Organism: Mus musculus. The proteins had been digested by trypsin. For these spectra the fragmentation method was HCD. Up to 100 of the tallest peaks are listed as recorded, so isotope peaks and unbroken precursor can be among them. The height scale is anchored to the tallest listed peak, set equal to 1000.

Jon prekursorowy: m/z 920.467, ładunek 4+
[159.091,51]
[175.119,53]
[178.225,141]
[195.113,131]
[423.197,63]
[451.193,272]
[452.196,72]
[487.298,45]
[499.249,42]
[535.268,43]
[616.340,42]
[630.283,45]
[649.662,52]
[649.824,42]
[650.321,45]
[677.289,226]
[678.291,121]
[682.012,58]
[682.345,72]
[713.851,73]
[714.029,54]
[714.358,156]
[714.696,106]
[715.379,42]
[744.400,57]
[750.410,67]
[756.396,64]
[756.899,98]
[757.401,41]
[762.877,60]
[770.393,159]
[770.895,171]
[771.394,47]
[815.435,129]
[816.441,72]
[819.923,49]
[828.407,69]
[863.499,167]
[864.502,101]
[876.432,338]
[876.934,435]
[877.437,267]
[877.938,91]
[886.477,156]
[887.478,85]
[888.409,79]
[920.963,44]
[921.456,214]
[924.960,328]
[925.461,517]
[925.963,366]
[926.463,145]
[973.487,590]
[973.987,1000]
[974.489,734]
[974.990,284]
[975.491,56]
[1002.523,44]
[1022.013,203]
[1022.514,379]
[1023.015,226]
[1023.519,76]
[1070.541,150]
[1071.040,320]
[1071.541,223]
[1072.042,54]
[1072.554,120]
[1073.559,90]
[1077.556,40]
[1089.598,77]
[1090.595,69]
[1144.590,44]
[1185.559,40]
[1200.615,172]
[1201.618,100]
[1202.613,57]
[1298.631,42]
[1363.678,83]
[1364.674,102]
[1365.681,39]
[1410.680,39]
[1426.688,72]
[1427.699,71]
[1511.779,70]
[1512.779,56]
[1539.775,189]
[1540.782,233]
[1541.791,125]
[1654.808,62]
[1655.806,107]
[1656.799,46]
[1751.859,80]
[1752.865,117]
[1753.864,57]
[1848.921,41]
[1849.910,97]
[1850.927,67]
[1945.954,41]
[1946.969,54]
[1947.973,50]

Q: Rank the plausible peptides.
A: (+42.01)-AAEHPEPPKGELQLPPPPPPGHYGAWAAQELQAR, probability 0.99

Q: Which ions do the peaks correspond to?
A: {"973.987": "y18^2 M+1", "974.489": "y18^2 M+2", "973.487": "y18^2", "925.461": "y17^2 M+1", "876.934": "y16^2 M+1", "1022.514": "y19^2 M+1", "925.963": "y17^2 M+2", "876.432": "y16^2", "924.960": "y17^2", "1071.040": "y20^2 M+1", "974.990": "y18^2 M+3", "451.193": "b4", "877.437": "y16^2 M+2", "1540.782": "b14 M+1", "677.289": "b6", "1023.015": "y19^2 M+2", "1071.541": "y20^2 M+2", "1022.013": "y19^2", "1539.775": "b14", "1200.615": "y11", "770.895": "b14^2 M+1", "770.393": "b14^2", "886.477": "y8", "1070.541": "y20^2", "926.463": "y17^2 M+3", "195.113": "internal PP", "815.435": "y7", "1541.791": "b14 M+2", "678.291": "b6 M+1", "1752.865": "b33^2", "1655.806": "y15 M+1", "1364.674": "y12 M+1", "1201.618": "y11 M+1", "877.938": "y16^2 M+3", "887.478": "y8 M+1", "1363.678": "y12", "1751.859": "y16", "1023.519": "y19^2 M+3", "713.851": "b13^2", "452.196": "b4 M+1", "1426.688": "b13", "816.441": "y7 M+1", "1427.699": "b13 M+1", "1511.779": "a14", "423.197": "a4", "1654.808": "y15", "1202.613": "y11 M+2", "744.400": "y6", "1512.779": "a14 M+1", "1946.969": "y18 M+1", "714.029": "y20^3", "1072.042": "y20^2 M+3", "175.119": "y1", "159.091": "W immonium", "1947.973": "y18 M+2", "771.394": "b14^2 M+2", "1656.799": "y15 M+2", "487.298": "y4", "650.321": "b12^2 M+1", "616.340": "y5", "649.824": "b12^2", "499.249": "internal QELQ", "1298.631": "b12", "1848.921": "y17", "1945.954": "y18", "1185.559": "b11", "1365.681": "y12 M+2"}

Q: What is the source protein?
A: Splicing factor 3B subunit 2 (Sf3b2, Q3UJB0), residues 2 to 35.

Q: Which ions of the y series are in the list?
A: y1, y4, y5, y6, y7, y8, y11, y12, y15, y16, y17, y18, y19 and y20.

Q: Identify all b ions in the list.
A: b4, b6, b11, b12, b13, b14 and b33.

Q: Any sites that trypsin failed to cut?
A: 1 found, after K9.